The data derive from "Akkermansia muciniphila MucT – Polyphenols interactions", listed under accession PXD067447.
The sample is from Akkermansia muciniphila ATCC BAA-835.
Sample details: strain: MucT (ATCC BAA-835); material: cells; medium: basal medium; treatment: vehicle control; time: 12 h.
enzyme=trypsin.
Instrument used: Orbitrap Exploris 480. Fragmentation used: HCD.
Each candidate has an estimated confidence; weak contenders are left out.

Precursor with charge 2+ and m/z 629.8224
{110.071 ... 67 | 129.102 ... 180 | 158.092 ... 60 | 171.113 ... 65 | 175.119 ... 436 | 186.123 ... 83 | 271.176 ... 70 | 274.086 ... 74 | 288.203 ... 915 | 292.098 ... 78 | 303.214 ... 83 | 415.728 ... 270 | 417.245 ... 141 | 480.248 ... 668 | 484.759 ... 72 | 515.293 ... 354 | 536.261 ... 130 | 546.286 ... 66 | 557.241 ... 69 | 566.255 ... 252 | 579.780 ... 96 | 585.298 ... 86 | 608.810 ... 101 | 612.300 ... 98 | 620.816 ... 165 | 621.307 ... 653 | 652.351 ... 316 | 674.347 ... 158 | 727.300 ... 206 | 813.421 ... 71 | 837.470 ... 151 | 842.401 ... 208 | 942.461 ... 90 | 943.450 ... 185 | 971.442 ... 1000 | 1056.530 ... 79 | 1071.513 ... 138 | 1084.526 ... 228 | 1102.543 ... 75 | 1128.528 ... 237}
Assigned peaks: y1 +R at 175.119 | y2 +L at 288.203 | y3 +E at 417.245 | y4 +E at 546.286 | y5 +Q at 674.347 | y6 2+ +R at 415.728 | y7 2+ +E at 480.248 | b2 +LG at 171.113 | b5 +EER at 585.298 | b7 +QE at 842.401 | b8 +E at 971.442 | b9 +L at 1084.526 | y1-NH3 at 158.092 | y2-NH3 at 271.176 | y6-NH3 at 813.421 | y7-NH3 at 942.461 | y8-NH3 at 1071.513 | y8-NH3 2+ at 536.261 | y9-NH3 at 1128.528 | a8 at 943.450 | a9 at 1056.530 | precursor-H2O 2+ at 620.816 | precursor-NH3 2+ at 621.307
Proposed peptide: LGEERQEELR
Posterior probability: 0.99
Chemical formula: C51H87N17O20
Theoretical neutral mass: 1257.6313 Da
Protein's organism: Akkermansia muciniphila
Precursor neutral mass: 1257.630 Da